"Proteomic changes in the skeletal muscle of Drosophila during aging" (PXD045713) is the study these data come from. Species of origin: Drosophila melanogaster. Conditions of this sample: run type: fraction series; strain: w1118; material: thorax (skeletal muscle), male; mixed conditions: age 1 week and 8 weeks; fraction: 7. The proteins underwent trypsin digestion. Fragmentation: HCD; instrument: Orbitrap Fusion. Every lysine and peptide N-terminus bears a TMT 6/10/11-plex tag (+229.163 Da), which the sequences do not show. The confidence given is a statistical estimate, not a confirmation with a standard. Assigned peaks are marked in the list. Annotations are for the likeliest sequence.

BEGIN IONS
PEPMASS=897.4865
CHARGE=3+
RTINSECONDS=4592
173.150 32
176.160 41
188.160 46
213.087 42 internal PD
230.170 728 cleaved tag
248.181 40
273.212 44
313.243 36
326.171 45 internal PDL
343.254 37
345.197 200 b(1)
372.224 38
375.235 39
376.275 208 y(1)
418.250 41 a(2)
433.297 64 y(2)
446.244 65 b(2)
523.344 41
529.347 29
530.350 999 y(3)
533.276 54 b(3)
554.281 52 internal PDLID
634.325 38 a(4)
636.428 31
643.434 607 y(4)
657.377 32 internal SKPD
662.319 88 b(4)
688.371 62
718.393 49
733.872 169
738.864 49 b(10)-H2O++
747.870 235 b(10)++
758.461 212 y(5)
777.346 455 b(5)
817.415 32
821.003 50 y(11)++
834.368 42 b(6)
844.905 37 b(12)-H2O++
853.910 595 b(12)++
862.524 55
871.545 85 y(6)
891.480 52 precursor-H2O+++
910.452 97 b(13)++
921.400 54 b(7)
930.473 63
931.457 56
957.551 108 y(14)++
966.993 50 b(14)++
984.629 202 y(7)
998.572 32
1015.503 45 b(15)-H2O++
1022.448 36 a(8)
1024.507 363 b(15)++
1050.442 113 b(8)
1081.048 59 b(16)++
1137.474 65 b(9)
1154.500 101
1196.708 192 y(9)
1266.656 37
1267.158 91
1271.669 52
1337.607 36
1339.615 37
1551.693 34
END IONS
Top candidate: DTSEDGSESKPDLIDLPGK - firm
Modifications: only the fixed ones
Theoretical neutral mass: 2689.4267 Da
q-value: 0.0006
From protein: Regulator of chromosome condensation (Rcc1, P25171)
Precursor neutral mass: 2689.438 Da
Order not fixed by the main ion series: P11-D12
Looks chimeric with: LTEDENPELFK, charge 2, m/z 896.99; its peaks: y(2) (523.344); y(3) (636.428); b(4) (688.371); b(5) (817.415); y(5) (862.524); b(6) (931.457)